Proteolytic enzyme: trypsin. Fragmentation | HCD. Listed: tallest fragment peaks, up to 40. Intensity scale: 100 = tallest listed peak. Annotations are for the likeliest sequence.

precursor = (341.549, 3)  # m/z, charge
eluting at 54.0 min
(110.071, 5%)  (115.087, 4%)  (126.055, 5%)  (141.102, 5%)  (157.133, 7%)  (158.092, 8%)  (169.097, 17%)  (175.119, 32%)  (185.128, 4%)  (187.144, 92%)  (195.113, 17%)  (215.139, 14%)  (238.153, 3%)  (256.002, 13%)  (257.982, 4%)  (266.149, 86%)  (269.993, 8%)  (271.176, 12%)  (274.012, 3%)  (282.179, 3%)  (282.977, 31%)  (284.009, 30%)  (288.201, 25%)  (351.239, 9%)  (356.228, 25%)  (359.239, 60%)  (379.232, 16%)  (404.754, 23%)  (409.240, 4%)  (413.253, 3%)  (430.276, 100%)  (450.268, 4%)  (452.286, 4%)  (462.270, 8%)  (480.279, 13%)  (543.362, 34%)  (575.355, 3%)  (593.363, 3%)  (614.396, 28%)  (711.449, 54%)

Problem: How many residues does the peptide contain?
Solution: 10 amino acid residues.

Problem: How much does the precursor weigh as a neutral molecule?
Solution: Evaluating 3 × (m/z − 1.00728) gives 1021.625 Da.

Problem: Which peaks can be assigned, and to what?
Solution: 175.12 -> y1 | 288.20 -> y2 | 359.24 -> y3 | 430.28 -> y4 | 543.36 -> y5 | 614.40 -> y6 | 711.45 -> y7 | 356.23 -> y7++ | 404.75 -> y8++ | 215.14 -> b2 | 409.24 -> b4 | 480.28 -> b5 | 593.36 -> b6 | 158.09 -> y1-NH3 | 271.18 -> y2-NH3 | 413.25 -> y4-NH3 | 462.27 -> b5-H2O | 575.36 -> b6-H2O | 187.14 -> a2 | 452.29 -> a5 | 141.10 -> int(PA-CO) | 157.13 -> int(AL-CO) | 169.10 -> int(PA) | 185.13 -> int(AL) | 195.11 -> int(PP) | 266.15 -> int(PPA) | 282.18 -> int(PAL) | 379.23 -> int(LPPA) | 450.27 -> int(PPALA)

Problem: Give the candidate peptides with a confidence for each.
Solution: TLPPALAALR
Match confidence: 99%
Runners-up: -

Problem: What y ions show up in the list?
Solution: y1, y2, y3, y4, y5, y6, y7 and y8.